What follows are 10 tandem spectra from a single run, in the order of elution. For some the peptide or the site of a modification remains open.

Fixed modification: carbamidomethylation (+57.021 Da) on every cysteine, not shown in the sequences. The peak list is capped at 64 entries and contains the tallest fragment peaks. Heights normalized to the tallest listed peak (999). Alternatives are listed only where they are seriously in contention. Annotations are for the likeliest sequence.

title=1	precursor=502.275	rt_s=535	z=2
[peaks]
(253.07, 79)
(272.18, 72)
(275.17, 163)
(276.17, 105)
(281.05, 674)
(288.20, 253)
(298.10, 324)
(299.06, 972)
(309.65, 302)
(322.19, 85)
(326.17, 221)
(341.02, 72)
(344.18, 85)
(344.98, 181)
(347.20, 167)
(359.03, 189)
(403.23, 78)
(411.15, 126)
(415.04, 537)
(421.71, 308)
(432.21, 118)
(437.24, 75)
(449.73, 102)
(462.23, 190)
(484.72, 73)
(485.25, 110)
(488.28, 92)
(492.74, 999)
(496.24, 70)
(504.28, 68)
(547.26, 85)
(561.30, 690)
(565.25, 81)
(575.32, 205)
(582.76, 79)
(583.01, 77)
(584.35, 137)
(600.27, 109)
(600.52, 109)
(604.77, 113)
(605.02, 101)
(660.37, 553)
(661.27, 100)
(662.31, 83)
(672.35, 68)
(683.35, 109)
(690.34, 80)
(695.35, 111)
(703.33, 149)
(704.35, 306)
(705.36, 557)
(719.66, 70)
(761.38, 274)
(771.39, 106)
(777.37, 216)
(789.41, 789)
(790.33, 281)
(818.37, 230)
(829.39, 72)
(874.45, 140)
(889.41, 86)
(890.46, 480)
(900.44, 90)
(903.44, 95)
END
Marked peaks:
789.41,y8
561.30,y6
660.37,y7
890.46,y9
326.17,b3-H2O
275.17,y3
771.39,y8-H2O
344.18,b3
403.23,y4
504.28,y5
Likeliest peptide: LTEVGTQAGK
Estimated confidence: 99%

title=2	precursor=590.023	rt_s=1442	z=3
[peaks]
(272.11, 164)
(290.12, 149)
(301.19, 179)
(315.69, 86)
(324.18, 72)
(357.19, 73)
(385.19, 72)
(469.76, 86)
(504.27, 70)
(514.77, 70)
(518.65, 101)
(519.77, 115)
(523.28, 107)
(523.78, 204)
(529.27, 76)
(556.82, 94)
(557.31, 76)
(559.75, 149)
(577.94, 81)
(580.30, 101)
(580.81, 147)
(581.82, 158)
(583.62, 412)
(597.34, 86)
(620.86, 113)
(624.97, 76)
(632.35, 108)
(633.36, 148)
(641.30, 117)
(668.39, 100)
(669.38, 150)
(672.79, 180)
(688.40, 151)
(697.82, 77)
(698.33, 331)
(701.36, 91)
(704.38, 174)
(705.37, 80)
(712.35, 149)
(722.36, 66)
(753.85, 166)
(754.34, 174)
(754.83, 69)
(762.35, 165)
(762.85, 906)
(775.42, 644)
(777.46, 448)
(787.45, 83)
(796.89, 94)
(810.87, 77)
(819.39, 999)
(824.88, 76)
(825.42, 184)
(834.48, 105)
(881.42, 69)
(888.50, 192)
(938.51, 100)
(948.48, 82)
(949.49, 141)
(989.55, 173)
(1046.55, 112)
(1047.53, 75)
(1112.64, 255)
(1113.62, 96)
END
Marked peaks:
777.46,y15 2+
1112.64,y11
620.86,y12 2+
518.65,y15 3+
668.39,b13-NH3 2+
556.82,y11 2+
Likeliest peptide: TLSIIKPDGLEKGVIGK
Estimated confidence: 60%

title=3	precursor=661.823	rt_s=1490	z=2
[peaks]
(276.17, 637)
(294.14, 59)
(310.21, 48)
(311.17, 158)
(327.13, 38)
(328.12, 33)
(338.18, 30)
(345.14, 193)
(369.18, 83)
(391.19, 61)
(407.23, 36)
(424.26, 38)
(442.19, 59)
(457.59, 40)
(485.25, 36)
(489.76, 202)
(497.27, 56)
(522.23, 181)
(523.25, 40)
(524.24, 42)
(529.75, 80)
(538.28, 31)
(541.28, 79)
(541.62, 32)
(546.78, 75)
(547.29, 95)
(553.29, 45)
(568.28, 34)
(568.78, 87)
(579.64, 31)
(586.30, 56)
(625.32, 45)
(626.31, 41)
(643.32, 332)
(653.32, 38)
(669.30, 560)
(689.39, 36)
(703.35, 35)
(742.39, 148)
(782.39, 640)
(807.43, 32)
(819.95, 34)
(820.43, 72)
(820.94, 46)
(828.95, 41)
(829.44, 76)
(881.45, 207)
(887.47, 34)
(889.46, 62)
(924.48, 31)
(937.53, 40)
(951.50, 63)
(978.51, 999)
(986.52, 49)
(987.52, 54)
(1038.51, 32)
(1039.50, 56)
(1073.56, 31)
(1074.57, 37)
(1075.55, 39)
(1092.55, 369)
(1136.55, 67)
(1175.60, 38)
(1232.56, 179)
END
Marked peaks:
978.51,y8
782.39,y6
276.17,y2
669.30,y5
1092.55,y9
881.45,y7
489.76,y8 2+
345.14,b3
522.23,y4
311.17,int NPV
547.29,y9 2+ isotope
546.78,y9 2+
391.19,y3
442.19,b4
310.21,int PVL
524.24,b5-NH3
523.25,b5-H2O
424.26,int NPVL
327.13,b3-H2O
703.35,int PVLFMD
328.12,b3-NH3
Likeliest peptide: TENPVLFMDTR
Estimated confidence: 99%

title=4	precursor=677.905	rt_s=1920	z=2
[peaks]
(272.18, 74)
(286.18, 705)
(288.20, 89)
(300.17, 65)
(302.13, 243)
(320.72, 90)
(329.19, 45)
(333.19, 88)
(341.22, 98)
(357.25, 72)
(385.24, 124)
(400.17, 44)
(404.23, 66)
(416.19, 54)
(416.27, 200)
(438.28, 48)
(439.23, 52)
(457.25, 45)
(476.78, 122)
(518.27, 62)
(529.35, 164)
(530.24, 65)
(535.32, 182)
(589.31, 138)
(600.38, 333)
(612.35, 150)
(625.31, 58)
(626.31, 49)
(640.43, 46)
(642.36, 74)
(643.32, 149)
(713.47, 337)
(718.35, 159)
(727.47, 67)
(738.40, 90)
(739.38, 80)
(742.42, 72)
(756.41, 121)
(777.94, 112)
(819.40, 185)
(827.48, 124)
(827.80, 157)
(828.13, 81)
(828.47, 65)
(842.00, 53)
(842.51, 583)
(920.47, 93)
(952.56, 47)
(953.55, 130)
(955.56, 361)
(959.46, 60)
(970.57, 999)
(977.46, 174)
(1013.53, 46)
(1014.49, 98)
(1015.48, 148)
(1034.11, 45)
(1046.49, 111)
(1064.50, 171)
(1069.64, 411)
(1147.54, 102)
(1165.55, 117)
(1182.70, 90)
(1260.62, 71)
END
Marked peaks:
970.57,y8
286.18,b3
842.51,y7
1069.64,y9
713.47,y6
600.38,y5
416.27,y3
535.32,y9 2+
529.35,y4
953.55,y8-NH3
385.24,b4
476.78,y8-H2O 2+
341.22,int LVQ
1182.70,y10
738.40,b7-NH3
288.20,y2
642.36,b6
357.25,a4
625.31,b6-NH3
952.56,y8-H2O
Likeliest peptide: TALVQELAIQLR
Estimated confidence: 99%
Probable co-eluting peptide: INTQWLLTSGTTEANAWK (3+), giving y2 333.19, y3 404.23, y4 518.27, y5 589.31, b5 643.32, y6 718.35, b6 756.41, y7 819.40, y9 977.46, y10 1064.50, y11 1165.55

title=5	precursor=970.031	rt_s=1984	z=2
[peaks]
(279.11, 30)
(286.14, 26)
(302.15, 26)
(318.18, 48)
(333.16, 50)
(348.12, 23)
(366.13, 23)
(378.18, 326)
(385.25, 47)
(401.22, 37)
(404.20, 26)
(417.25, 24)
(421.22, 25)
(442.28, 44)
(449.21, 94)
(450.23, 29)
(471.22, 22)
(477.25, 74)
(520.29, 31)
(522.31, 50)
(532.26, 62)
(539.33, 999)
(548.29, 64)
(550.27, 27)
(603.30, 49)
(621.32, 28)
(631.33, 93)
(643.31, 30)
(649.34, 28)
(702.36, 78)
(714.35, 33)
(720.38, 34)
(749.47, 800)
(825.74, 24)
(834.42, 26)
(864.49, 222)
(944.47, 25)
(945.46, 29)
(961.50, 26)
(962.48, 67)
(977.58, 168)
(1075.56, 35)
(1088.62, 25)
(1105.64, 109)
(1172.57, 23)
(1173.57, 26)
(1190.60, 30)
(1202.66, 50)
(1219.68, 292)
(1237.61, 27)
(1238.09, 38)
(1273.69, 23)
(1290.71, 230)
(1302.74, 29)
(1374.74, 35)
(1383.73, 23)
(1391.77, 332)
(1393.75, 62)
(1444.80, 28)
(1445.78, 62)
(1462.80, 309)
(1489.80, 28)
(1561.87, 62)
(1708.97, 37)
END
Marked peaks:
539.33,y5
749.47,y7
1391.77,y13
378.18,b3
1462.80,y14
1219.68,y11
1290.71,y12
864.49,y8
977.58,y9
1105.64,y10
631.33,b6-H2O
702.36,b7-H2O
477.25,b4
962.48,b9
548.29,b5
1445.78,y14-NH3
1561.87,y15
522.31,y5-NH3
1202.66,y11-NH3
318.18,int FVA
385.25,y3
442.28,y4
1374.74,y13-NH3
1075.56,b10
720.38,b7
520.29,a5
1190.60,b11
279.11,int MF
945.46,b9-NH3
649.34,b6
1444.80,y14-H2O
961.50,parent-NH3 2+
1173.57,b11-NH3
834.42,b8
944.47,b9-H2O
1088.62,y10-NH3
1273.69,y12-NH3
1172.57,b11-H2O
471.22,int NQLD
Likeliest peptide: VMFVATANQLDPIPGPLR
Estimated confidence: 99%

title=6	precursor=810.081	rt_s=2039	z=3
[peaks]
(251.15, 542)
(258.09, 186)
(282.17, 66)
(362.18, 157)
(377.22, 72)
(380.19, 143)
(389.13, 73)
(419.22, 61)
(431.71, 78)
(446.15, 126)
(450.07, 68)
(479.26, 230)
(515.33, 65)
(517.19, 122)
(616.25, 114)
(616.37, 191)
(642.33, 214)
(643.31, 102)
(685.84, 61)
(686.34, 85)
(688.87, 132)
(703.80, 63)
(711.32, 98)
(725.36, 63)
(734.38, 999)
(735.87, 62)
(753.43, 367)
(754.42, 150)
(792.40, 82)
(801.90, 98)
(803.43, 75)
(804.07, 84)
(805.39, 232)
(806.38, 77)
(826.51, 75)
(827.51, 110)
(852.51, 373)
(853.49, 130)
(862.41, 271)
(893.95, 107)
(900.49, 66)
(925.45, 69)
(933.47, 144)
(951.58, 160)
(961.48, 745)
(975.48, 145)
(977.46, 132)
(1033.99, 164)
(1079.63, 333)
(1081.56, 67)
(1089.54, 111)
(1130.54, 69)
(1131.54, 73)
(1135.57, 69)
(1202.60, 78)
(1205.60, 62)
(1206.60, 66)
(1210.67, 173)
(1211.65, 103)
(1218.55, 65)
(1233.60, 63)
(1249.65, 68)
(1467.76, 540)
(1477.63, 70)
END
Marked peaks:
734.38,y13 2+
961.48,b8
251.15,b2
1467.76,y13
852.51,y7
753.43,y6
1079.63,y10
862.41,b7
805.39,b6
479.26,b4
642.33,b5
616.37,y5
258.09,int PC
1210.67,y11
951.58,y8
362.18,b3-H2O
975.48,y17 2+
380.19,b3
517.19,int PCMGA
616.25,int PCMGAV
1089.54,y19 2+
893.95,y16 2+
686.34,y12 2+ isotope
804.07,parent-H2O 3+
431.71,b7 2+
803.43,y15-H2O 2+
389.13,int PCM
377.22,y6 2+
515.33,y4
1218.55,b10
703.80,b12 2+
685.84,y12 2+
Likeliest peptide: HLEVYYGVPCMGAVVHTLNLR
Estimated confidence: 99%

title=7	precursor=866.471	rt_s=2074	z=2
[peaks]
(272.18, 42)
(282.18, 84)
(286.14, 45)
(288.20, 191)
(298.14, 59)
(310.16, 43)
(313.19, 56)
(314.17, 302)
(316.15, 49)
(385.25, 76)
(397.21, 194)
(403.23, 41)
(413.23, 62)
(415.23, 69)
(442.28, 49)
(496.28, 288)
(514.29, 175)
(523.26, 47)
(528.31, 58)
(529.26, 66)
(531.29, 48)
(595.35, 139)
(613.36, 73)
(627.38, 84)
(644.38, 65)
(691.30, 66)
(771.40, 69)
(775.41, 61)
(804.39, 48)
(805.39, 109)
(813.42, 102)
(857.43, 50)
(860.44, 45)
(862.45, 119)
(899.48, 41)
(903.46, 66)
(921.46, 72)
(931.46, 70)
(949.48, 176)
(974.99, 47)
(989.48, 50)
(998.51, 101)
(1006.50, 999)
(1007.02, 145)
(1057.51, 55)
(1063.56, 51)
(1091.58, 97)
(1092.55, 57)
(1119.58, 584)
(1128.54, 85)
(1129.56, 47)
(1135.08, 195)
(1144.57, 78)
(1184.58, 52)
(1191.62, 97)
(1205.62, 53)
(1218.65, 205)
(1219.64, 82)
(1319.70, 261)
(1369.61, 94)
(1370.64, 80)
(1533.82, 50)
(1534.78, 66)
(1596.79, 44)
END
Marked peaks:
1006.50,y9
1119.58,y10
314.17,b3
496.28,b5-H2O
1319.70,y12
1218.65,y11
288.20,y2
949.48,y8
514.29,b5
595.35,b6-H2O
862.45,y7
385.25,a4
613.36,b6
931.46,y8-H2O
644.38,y5
413.23,b4
775.41,y6
298.14,int DVT-H2O
989.48,y9-NH3
316.15,int DVT
531.29,y4
403.23,y3
Likeliest peptide: VVDVTVLGSSMLQDIR
Estimated confidence: 99%

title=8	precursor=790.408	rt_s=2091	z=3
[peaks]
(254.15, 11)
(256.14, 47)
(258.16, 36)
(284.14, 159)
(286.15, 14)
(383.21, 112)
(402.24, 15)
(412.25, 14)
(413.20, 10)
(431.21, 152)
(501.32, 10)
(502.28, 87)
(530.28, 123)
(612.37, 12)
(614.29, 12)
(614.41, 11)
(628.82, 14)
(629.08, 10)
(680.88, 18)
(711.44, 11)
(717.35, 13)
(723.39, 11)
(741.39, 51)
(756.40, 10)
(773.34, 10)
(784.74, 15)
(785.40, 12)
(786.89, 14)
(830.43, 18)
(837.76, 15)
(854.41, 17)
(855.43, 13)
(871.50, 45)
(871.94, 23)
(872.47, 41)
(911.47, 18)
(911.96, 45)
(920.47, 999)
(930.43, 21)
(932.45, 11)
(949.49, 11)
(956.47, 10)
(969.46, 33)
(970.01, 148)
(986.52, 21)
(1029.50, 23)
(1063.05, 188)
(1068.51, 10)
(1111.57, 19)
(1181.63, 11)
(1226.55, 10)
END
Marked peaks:
920.47,y17 2+
1063.05,y19 2+
284.14,int PW
431.21,b3
970.01,y18 2+
530.28,b4
383.21,int PWV
502.28,a4
741.39,y20 3+
256.14,int PW-CO
871.50,y8
911.96,y17-NH3 2+
871.94,y16 2+
986.52,y9
1111.57,y20 2+
911.47,y17-H2O 2+
402.24,y3
784.74,parent-NH3 3+
786.89,y14 2+
254.15,int VPG
1181.63,b10
413.20,b3-H2O
501.32,y4
Likeliest peptide: FPWVPGIRPMSDDGAELVLNR
Estimated confidence: 99%

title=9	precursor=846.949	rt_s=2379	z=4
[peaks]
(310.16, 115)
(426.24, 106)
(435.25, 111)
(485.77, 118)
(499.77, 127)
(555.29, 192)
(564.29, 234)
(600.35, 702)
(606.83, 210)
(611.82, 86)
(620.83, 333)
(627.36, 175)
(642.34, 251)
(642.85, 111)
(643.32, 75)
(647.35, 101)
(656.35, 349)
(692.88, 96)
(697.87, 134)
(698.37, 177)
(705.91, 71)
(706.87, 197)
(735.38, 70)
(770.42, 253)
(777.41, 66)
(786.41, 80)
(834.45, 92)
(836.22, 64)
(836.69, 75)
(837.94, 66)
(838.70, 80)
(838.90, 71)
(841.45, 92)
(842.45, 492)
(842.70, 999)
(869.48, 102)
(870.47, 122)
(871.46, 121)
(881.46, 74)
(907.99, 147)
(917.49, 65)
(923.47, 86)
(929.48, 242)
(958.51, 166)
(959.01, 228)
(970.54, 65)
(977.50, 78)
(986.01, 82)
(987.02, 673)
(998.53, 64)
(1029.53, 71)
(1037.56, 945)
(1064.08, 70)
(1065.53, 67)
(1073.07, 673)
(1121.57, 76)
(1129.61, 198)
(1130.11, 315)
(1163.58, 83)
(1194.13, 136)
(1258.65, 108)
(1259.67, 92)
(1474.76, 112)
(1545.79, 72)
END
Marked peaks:
842.70,parent-NH3 4+
1037.56,y19 2+
600.35,y6
987.02,y18 2+
1073.07,y20 2+
842.45,parent-H2O 4+
656.35,b12 2+
620.83,b11 2+
1130.11,y21 2+ isotope
770.42,b7
564.29,b10 2+
959.01,y17 2+ isotope
1129.61,y21 2+
706.87,b13 2+
555.29,b5
698.37,b13-NH3 2+
958.51,y17 2+
907.99,y16 2+
1194.13,y22 2+
697.87,b13-H2O 2+
499.77,b9 2+
485.77,y9 2+
435.25,b8 2+
1258.65,y23 2+
426.24,b8-H2O 2+
869.48,b8
647.35,b12-H2O 2+
834.45,y15 2+
611.82,b11-H2O 2+
923.47,b17 2+
705.91,y13 2+
735.38,b14 2+
1064.08,y20-H2O 2+
777.41,b15-NH3 2+
970.54,y9
998.53,b9
Likeliest peptide: RPEATSKVEELATGTFQEVILDRVDPAGVTR
Estimated confidence: 99%

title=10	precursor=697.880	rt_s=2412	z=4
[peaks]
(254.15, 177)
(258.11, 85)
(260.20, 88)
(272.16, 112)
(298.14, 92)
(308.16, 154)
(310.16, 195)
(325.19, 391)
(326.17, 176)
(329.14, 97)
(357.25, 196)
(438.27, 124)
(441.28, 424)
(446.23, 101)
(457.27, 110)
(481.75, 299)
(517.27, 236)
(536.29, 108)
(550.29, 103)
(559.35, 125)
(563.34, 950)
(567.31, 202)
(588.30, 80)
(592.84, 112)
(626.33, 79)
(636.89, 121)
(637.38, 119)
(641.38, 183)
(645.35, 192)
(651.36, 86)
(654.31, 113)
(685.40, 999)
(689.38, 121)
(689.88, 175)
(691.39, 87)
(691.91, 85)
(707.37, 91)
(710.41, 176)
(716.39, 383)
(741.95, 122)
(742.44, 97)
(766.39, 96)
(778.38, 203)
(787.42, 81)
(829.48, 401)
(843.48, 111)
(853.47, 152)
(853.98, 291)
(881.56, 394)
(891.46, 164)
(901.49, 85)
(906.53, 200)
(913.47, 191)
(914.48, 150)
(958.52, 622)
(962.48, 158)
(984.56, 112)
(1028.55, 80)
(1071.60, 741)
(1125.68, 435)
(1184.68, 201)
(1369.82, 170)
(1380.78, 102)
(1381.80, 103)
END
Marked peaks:
685.40,y12 2+
563.34,y10 2+
1125.68,y10
441.28,y8 2+
881.56,y8
481.75,b10 2+
517.27,b11 2+
778.38,b8
254.15,int SAL-H2O
1369.82,y12
891.46,b9
962.48,b10
741.95,y13 2+
636.89,y11 2+
272.16,int SAL
457.27,y12 3+
446.23,b9 2+
329.14,int AAAD
258.11,int DAA
Likeliest peptide: SFKDAASALAAADSLPFPFPVVVKPSR
Estimated confidence: 90%

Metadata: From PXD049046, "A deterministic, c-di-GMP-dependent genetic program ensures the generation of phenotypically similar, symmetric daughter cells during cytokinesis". Derived from Myxococcus xanthus. Recorded for this sample: material: cells; treatment: biotin 100 µM and cephalexin 35 µg/ml; time: 4 h; medium: 1% CTT liquid medium; extract: streptavidin enrichment of biotinylated proteins, on-bead tryptic digest. Proteins were digested with trypsin. Tandem mass spectra were obtained on Orbitrap Exploris 480 by means of HCD fragmentation.